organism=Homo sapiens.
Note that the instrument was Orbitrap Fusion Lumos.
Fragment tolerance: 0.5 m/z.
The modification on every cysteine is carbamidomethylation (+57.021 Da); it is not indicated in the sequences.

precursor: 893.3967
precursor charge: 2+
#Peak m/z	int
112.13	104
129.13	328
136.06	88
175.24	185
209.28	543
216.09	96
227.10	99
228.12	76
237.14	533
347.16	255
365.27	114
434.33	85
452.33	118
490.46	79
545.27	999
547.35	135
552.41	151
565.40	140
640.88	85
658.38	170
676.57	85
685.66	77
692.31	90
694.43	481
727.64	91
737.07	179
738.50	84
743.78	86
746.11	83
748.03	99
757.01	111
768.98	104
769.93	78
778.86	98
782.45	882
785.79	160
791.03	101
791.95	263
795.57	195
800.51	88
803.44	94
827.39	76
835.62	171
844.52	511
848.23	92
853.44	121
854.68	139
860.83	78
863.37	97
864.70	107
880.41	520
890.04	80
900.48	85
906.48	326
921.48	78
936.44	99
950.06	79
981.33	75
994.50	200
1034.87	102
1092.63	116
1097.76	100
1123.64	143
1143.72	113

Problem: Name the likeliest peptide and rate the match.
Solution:
#1 HVQSLEPDPGT[+79.9663]PGSER (0.95)

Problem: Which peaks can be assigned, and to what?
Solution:
- y1+, 175.24
- a2+, 209.28
- b2+, 237.14
- b3-H2O+, 347.16
- b3+, 365.27
- b4-H2O+, 434.33
- b4+, 452.33
- y5+, 545.27
- b5-H2O+, 547.35
- b5+, 565.40
- b6+, 694.43
- y8-H3PO4+, 782.45
- p-H3PO4++, 844.52
- y8-NH3+, 863.37
- y8+, 880.41
- b8+, 906.48
- y10-H3PO4+, 994.50
- y10+, 1092.63
- y11-H3PO4+, 1123.64

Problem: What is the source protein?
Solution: ADP-ribosylhydrolase ARH3 (ADPRS, Q9NX46), residues 54 to 69.